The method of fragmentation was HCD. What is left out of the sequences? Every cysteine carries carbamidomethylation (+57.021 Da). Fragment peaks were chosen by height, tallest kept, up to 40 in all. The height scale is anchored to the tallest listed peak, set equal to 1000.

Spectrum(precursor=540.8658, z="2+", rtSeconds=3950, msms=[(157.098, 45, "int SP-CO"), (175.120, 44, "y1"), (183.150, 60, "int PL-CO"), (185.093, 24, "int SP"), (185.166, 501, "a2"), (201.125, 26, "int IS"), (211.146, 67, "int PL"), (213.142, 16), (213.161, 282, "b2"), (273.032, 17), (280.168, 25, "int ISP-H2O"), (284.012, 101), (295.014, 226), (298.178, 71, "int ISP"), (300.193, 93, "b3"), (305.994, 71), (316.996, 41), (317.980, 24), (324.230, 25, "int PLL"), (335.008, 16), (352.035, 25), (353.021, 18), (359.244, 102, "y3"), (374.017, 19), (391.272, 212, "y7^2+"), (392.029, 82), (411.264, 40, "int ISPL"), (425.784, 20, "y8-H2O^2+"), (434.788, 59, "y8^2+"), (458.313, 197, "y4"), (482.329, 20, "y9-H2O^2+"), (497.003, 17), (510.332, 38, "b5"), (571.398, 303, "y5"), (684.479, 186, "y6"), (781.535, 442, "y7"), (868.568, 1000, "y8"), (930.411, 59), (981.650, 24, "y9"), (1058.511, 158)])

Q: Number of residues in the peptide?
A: Peptide length = 10 residues.

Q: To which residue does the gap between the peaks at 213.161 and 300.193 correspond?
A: Observed 87.032, residue mass 87.032, matched to serine (S).

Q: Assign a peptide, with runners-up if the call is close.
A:
1. VISPLLVAIR, probability 0.99